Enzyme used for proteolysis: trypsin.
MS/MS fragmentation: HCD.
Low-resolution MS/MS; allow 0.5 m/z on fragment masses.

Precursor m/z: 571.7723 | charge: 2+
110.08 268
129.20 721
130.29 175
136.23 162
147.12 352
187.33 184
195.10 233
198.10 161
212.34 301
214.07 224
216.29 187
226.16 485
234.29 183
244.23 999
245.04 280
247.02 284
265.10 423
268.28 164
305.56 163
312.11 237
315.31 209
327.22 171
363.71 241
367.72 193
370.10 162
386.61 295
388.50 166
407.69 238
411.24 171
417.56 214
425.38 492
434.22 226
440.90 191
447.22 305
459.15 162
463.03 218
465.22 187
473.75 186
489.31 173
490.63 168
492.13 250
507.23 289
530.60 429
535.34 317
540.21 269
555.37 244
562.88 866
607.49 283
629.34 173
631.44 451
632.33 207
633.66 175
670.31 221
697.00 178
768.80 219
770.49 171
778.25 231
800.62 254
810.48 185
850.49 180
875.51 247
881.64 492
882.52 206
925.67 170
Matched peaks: 129.20 [y1-18], 136.23 [imm(Y)], 147.12 [y1], 226.16 [y2-18], 244.23 [y2], 265.10 [a2], 315.31 [y3], 562.88 [precursor-18^2+], 607.49 [y5], 850.49 [y7]
Putative peptide: EYDKEYAPK (almost certain, 99%)
Formula: C52H75N11O18
Mass error: +0.8 ppm
Taxon: Deinococcus radiodurans
Measured neutral mass: 1141.530 Da